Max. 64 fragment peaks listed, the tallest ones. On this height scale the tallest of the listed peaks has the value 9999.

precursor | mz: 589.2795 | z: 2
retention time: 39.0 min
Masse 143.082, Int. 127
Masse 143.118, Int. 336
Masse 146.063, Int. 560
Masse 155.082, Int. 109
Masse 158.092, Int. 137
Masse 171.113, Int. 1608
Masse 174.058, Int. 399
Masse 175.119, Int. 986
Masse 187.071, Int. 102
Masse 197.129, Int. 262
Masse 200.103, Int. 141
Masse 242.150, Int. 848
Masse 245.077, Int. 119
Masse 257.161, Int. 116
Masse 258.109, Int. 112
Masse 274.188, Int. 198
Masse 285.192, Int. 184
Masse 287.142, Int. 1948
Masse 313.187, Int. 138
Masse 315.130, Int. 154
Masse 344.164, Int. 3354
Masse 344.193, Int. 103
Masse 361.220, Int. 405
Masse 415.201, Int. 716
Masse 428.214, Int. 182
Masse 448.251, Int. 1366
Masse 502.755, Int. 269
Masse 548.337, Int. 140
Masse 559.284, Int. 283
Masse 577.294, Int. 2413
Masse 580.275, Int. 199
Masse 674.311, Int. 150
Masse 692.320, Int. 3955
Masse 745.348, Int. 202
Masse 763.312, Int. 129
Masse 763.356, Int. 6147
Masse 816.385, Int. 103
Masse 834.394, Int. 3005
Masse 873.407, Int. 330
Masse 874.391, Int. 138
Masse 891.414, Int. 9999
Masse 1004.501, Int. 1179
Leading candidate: [Acetyl]-MLGAADESSVR [almost certain]
Modified residues: acetylation on the N-terminus
Error: -0.0 ppm
Share of listed intensity explained: 98%
Bonds covered: 10 of 10
Ions assigned: 891.414 y9, 763.356 y7, 692.320 y6, 344.164 b3, 834.394 y8, 577.294 y5, 287.142 b2, 171.113 int LG, 448.251 y4, 1004.501 y10, 175.119 y1, 242.150 int LGA, 415.201 b4, 146.063 a1, 361.220 y3, 174.058 b1, 143.118 int LG-CO, 873.407 y9-H2O, 559.284 y5-H2O, 502.755 y10++, 745.348 y7-H2O, 580.275 prec-H2O++, 274.188 y2, 315.130 int GAAD, 674.311 y6-H2O, 200.103 int GAA, 874.391 y9-NH3, 313.187 int LGAA, 158.092 y1-NH3, 143.082 int AA, 245.077 int DE, 257.161 y2-NH3, 258.109 int AAD, 816.385 y8-H2O, 344.193 y3-NH3, 187.071 int AD

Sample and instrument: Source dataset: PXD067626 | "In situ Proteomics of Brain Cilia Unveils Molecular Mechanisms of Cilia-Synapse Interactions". Sample from Mus musculus. Proteins were digested with trypsin. How were the ions fragmented? By HCD.